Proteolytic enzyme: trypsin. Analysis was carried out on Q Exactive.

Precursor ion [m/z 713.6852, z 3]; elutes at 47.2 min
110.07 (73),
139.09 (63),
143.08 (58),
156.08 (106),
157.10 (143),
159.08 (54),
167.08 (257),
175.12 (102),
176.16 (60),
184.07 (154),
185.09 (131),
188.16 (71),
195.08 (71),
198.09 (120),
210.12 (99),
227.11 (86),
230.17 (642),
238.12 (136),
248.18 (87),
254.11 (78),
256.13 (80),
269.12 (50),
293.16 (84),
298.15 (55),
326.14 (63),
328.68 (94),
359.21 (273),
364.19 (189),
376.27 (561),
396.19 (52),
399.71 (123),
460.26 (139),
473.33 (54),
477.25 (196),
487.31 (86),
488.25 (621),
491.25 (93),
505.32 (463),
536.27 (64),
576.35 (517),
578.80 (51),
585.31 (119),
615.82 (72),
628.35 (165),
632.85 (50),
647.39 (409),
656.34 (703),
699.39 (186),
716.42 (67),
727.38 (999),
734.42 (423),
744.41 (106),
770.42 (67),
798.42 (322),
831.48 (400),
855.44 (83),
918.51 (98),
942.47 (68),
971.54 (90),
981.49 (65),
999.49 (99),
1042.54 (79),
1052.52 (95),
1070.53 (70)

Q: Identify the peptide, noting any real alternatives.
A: (+229.16)-EEPAAAGSGAAS(+79.97)PSAAEK(+229.16)
Assignment confidence: very strong, 98%
Also possible: nothing close

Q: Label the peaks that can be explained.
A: 143.08 int(AA) | 157.10 int(PS-CO) | 159.08 int(SA) | 167.08 int(PS-H2O) | 185.09 int(PS) | 230.17 intact tag | 238.12 int(PSA-H2O) | 256.13 int(PSA) | 359.21 b(1) | 376.27 y(1) | 460.26 a(2) | 487.31 y(2)-H2O | 488.25 b(2) | 505.32 y(2) | 576.35 y(3) | 585.31 b(3) | 628.35 a(4) | 647.39 y(4) | 656.34 b(4) | 699.39 a(5) | 716.42 y(5)-H2O | 727.38 b(5) | 734.42 y(5) | 770.42 a(6) | 798.42 b(6) | 831.48 y(6) | 855.44 b(7) | 942.47 b(8) | 971.54 y(8)-H3PO4 | 981.49 b(9)-H2O | 999.49 b(9) | 1052.52 b(10)-H2O | 1070.53 b(10)

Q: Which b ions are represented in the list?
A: b1, b2, b3, b4, b5, b6, b7, b8, b9 and b10.

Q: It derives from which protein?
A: Myristoylated alanine-rich C-kinase substrate (MARCKS, P29966), residues 70 to 87.

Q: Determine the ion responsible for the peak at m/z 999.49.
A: m/z 999.49: b(9), the first 9 residues (EEPAAAGSG), charge 1+.

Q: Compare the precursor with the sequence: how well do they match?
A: The computed m/z is 713.6839; the error is therefore +1.8 ppm.